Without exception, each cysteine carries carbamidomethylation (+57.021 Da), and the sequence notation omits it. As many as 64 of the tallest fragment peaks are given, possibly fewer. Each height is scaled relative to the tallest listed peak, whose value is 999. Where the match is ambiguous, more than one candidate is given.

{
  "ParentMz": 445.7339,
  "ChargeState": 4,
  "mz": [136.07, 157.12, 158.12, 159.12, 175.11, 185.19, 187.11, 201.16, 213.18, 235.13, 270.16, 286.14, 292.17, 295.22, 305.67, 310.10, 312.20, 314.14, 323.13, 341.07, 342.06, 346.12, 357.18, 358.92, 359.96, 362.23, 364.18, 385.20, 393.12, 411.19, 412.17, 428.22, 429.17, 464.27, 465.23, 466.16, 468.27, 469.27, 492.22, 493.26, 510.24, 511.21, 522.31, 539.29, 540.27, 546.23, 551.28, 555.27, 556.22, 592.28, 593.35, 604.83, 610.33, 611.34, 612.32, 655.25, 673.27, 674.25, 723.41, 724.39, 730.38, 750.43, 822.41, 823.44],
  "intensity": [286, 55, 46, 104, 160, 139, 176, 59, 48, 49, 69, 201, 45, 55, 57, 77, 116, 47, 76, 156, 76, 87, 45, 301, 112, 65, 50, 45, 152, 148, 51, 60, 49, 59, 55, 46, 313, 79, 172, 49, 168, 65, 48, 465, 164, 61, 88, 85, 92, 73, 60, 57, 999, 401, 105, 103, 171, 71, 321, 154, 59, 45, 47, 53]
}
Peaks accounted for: y1 175.11; y2 312.20; y4 468.27; y5 539.29; y5(2+) 270.16; y6 610.33; y6(2+) 305.67; y7 723.41; y7(2+) 362.23; y8 822.41; b3 310.10; b5 510.24; b6 673.27; y5-NH3 522.31; y6-H2O 592.28; b3-H2O 292.17; b4-H2O 393.12; b5-H2O 492.22; b6-H2O 655.25; y3 or b4 411.19; imm. Y 136.07; y4 iso1 469.27; b5-H2O iso1 493.26; b5 iso1 511.21; y5 iso1 540.27; y6 iso1 611.34; b6 iso1 674.25; y7 iso1 724.39
Proposed sequence: GDHTVYVGEVIAAGVHR, high, 99%
Mods: none; Elemental formula: C78H122N24O24; Precursor mass error: +0.1 ppm; Matched intensity: 63%; Bond coverage: 10 of 16; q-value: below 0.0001; Taxon: Trichodesmium erythraeum; Neutral mass: 1778.906 Da; Order not fixed by the main ion series: G1-H3, T4-V5, V7-E9, G14-V15

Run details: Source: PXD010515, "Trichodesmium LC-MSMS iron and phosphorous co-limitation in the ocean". Sample source (organism): Trichodesmium erythraeum IMS101. Sample conditions: strain: IMS101. Protein cleavage by trypsin. Instrument = Orbitrap Fusion. Fragment tolerance: 0.5 m/z.